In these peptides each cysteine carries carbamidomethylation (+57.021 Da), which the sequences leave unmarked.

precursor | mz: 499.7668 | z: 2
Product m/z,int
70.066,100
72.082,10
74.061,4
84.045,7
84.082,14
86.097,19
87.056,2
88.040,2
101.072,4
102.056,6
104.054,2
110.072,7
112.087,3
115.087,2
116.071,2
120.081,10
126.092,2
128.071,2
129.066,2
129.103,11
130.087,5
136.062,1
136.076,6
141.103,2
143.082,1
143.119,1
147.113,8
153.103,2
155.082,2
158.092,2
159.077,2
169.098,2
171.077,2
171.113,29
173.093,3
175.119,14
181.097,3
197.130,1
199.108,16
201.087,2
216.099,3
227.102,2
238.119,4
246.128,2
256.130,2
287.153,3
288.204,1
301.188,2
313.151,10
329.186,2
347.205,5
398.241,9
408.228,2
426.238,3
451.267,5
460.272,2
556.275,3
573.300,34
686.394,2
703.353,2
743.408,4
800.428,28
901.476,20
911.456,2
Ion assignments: 175.119: y1 +R, 347.205: y3 +TA, 573.300: y5 +PE, 287.153: y5(2+), 743.408: y7 +GL, 800.428: y8 +G, 901.476: y9 +T, 199.108: b2 +PT, 256.130: b3 +G, 313.151: b4 +G, 426.238: b5 +L, 158.092: y1-NH3, 556.275: y5-NH3, 181.097: b2-H2O, 238.119: b3-H2O, 408.228: b5-H2O, 171.113: a2, 398.241: a5, 155.082: int. TA-H2O, 159.077: int. TG, 173.093: int. TA, 216.099: int. TGG, 227.102: int. PE, 329.186: int. TGGL, 70.066: imm(P), 74.061: imm(T), 84.045: imm(E-H2O), 86.097: imm(L/I), 102.056: imm(E), 112.087: imm(R-NH3)
Putative peptide: PTGGLPETAR 99%
Modified residues: none
Backbone bonds with an ion: 7 of 9
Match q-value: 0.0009
Protein match: Microtubule-actin cross-linking factor 1, isoforms 6/7 (MACF1, O94854)
Position in protein: 2487-2496
Observed mass: 997.519 Da
Residues the ladder does not order: P6-E7, T8-A9

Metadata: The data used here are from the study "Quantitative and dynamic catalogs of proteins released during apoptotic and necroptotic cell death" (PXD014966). Species: Homo sapiens. Experimental condition: time: 7 h; method: label-free. The digesting enzyme was trypsin. Peptide fragmentation: HCD.